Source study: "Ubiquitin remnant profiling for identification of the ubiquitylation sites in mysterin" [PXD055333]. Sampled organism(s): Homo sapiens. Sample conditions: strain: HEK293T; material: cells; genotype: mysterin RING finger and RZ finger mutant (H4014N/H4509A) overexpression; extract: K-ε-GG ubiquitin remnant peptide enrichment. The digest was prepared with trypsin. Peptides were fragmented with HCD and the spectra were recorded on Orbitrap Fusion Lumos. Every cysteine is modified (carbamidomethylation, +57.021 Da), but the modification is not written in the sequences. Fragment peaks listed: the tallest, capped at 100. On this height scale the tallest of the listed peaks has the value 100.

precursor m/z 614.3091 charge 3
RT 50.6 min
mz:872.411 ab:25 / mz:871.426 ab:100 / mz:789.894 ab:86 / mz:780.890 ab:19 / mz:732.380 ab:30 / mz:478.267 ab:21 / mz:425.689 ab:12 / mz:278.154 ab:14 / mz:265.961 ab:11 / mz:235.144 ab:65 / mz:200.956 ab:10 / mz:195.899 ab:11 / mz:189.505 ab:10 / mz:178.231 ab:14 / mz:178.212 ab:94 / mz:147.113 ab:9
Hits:
1) VYDERK[GG]EESISLMK	0.90
Modifications: a diglycine remnant of ubiquitin on K6
Chemical formula: C78H129N21O28S
Monoisotopic mass: 1839.9037 Da
Explained intensity: 65%
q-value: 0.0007
Protein: Structural maintenance of chromosomes protein 3 (SMC3, Q9UQE7)
Location: 167-180
Precursor neutral mass: 1839.905 Da
Fragment assignments: y1 147.11, y2 278.15, y4 478.27, y11 2+ 732.38, y12 2+ 789.89, y13 2+ 871.43, y12-H2O 2+ 780.89, a2 235.14